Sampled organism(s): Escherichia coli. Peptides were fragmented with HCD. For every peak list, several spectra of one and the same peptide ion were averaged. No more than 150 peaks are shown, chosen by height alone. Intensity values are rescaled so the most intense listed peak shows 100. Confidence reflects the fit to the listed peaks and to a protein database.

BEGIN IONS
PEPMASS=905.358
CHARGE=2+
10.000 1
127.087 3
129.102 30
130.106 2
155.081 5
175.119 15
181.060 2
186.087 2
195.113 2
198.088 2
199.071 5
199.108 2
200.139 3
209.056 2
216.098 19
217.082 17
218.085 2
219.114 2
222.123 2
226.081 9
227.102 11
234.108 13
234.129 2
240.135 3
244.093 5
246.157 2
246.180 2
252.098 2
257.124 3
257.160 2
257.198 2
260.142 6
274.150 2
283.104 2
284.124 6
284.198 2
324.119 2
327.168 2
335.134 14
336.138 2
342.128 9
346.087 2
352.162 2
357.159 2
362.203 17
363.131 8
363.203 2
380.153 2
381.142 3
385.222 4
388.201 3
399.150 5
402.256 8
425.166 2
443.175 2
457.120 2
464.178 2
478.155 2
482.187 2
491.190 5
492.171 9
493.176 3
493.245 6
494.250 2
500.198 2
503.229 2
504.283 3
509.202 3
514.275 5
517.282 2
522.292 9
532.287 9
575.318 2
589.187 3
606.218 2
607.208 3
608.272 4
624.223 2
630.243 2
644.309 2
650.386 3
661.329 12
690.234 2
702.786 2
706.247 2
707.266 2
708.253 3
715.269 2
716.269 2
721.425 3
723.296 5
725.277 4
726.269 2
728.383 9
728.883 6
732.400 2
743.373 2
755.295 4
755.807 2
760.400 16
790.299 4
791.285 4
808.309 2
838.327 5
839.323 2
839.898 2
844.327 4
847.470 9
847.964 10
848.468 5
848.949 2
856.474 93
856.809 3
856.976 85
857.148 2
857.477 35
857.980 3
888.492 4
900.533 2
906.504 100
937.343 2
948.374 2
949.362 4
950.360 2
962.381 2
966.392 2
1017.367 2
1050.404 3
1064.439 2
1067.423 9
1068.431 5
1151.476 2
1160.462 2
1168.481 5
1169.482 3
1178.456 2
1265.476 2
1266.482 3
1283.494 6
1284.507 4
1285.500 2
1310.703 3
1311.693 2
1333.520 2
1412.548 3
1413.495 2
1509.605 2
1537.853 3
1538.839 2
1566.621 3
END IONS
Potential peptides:
  ENGPEDTTQDDDMKQS, probability 0.99
Modifications: none | Chemical formula: C69H108N20O35S | Matched intensity: 25% | Source protein: RNA polymerase sigma factor RpoS (rpoS, P13445) | Location: 243-258 | Residues whose order the peaks leave open: E1-N2, Q15-S16
Fragment ions:
234.108 → y2
362.203 → y3
493.245 → y4
608.272 → y5
723.296 → y6
838.327 → y7
966.392 → y8
1067.423 → y9
1168.481 → y10
1283.494 → y11
1412.548 → y12
1509.605 → y13
755.295 → y13++
1566.621 → y14
244.093 → b2
844.327 → b8
217.082 → y2-NH3
948.374 → y8-H2O
949.362 → y8-NH3
1050.404 → y9-NH3
1265.476 → y11-H2O
1266.482 → y11-NH3
226.081 → b2-H2O
283.104 → b3-H2O
380.153 → b4-H2O
381.142 → b4-NH3
509.202 → b5-H2O
624.223 → b6-H2O
725.277 → b7-H2O
726.269 → b7-NH3
216.098 → a2
284.124 → int GPE
324.119 → int PED-H2O
342.128 → int PED
346.087 → int DDD
388.201 → int MKQ
399.150 → int GPED
443.175 → int PEDT
503.229 → int DMKQ
218.085 → y2-NH3 13C
363.203 → y3 13C
494.250 → y4 13C
755.807 → y13++ 13C
839.323 → y7 13C
950.360 → y8-NH3 13C
1068.431 → y9 13C
1169.482 → y10 13C
1284.507 → y11 13C
1285.500 → y11 13C2